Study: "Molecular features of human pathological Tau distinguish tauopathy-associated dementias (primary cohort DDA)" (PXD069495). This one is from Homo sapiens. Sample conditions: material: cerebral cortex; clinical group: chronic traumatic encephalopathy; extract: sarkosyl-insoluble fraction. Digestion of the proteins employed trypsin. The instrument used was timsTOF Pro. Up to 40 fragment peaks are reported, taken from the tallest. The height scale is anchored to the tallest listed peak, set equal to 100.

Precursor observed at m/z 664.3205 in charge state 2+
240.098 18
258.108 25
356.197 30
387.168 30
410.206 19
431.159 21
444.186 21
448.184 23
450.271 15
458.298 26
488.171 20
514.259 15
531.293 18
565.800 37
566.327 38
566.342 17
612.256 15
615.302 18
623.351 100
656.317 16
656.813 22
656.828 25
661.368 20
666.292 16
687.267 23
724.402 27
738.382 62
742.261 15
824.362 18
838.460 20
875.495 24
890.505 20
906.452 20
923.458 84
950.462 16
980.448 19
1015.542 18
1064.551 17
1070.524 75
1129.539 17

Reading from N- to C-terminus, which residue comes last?
Histidine, H.

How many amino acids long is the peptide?
12 amino acid residues.

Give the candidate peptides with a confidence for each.
1. EQFGQDGPITVH (99%)

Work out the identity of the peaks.
ion	m/z
y6	623.351
y9	923.458
y10	1070.524
y7	738.382
y5	566.327
b3-H2O	387.168
y3	356.197
b2	258.108
b6-H2O	687.267
internal-FGQD	448.184
b4-H2O	444.186
b2-H2O	240.098

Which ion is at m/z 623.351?
m/z 623.351 is assigned as y6, that is, the last 6 residues (GPITVH), charge 1+.

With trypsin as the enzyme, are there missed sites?
No missed cleavages.

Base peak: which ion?
The ion at m/z 623.351 is y6, corresponding to the last 6 residues (GPITVH), charge 1+.

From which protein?
Receptor-type tyrosine-protein phosphatase F (PTPRF, P10586), residues 1827 to 1838.